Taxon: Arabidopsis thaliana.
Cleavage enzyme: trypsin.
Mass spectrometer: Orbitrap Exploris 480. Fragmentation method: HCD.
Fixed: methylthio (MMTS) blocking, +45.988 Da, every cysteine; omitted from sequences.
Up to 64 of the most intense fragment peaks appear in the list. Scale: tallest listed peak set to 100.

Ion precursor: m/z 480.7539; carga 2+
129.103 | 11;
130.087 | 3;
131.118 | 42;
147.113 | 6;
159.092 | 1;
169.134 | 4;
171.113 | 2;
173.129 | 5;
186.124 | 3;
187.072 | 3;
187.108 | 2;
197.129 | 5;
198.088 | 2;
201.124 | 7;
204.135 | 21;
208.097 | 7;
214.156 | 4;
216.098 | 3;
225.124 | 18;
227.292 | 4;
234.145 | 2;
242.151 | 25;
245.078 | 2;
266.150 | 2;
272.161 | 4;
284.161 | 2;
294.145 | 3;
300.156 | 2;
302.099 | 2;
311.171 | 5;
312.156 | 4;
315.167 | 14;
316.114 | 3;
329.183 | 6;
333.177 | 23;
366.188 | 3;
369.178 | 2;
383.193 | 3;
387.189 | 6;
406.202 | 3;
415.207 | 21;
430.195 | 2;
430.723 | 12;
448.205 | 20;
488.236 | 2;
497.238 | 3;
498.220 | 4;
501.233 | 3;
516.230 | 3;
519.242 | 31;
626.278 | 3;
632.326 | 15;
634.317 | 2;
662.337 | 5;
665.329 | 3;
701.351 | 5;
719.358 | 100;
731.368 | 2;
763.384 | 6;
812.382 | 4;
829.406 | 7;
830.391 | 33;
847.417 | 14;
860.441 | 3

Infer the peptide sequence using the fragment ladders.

The 2+ precursor at m/z 480.7539 corresponds to a neutral mass of 959.493 Da.

y ladder from the C-terminus, baseline water + proton = 19.018:
y1 147.113: +128.095 = K
y2 204.135: +57.022 = G
y3 333.177: +129.042 = E
y4 448.205: +115.028 = D
y5 519.242: +71.037 = A
y6 632.326: +113.084 = L/I
y7 719.358: +87.032 = S
y8 847.417: +128.059 = Q
Last y ion to MH+: 113.08 = L/I

Stepping through the b ions from the N-terminus, beginning from a proton (1.007):
b2 242.151: +241.144 = a gap, perhaps L/I + Q
b3 329.183: +87.032 = S

The peptide matched here is IQSLADEGK; its mass is calculated as 959.492 Da. The masses do not tell L from I, so that choice is not read from the ladders.

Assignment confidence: confident
Assigned peaks: {"129.103": "y1-H2O", "130.087": "y1-NH3", "147.113": "y1", "173.129": "internal SL-CO", "186.124": "y2-H2O", "187.072": "internal AD", "187.108": "y2-NH3", "198.088": "internal QS-H2O", "201.124": "internal SL", "204.135": "y2", "214.156": "a2", "216.098": "internal QS", "225.124": "b2-NH3", "242.151": "b2", "245.078": "internal DE", "272.161": "internal SLA", "300.156": "internal LAD", "302.099": "internal DEG", "311.171": "b3-H2O", "312.156": "b3-NH3", "315.167": "y3-H2O", "316.114": "internal ADE", "329.183": "b3", "333.177": "y3", "387.189": "internal SLAD", "415.207": "y8-H2O^2", "430.195": "y4-H2O", "448.205": "y4", "501.233": "y5-H2O", "519.242": "y5", "632.326": "y6", "701.351": "y7-H2O", "719.358": "y7", "829.406": "y8-H2O", "830.391": "y8-NH3", "847.417": "y8"}